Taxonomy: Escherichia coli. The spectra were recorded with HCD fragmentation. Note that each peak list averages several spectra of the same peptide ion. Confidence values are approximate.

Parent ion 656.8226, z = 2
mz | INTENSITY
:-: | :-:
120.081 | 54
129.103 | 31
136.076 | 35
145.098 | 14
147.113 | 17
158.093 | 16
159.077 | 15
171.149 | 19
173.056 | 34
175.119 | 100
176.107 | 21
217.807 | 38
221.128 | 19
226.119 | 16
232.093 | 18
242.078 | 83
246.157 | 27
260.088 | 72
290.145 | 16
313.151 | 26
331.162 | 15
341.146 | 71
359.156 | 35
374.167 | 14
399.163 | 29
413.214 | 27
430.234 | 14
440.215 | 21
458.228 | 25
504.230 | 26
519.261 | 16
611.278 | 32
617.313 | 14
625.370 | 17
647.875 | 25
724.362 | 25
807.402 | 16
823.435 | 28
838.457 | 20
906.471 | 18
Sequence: DGSVV[+31.9898]VLGYTDR
Probability: 99%
Alternative assignments: none
Modified residues: dioxidation on V5
Elemental formula: C55H89N15O22
Calculated monoisotopic mass: 1311.6307 Da
Species: Escherichia coli
Order taken from the database: D1-G2, G8-T10
Labelled peaks: 175.119 (y1), 242.078 (b3-H2O), 260.088 (b3), 341.146 (b4-H2O), 136.076 (imm Y), 359.156 (b4), 173.056 (b2), 611.278 (y5), 823.435 (y7), 724.362 (y6), 232.093 (a3), 290.145 (y2), 158.093 (y1-NH3), 331.162 (a4), 374.167 (y3-NH3)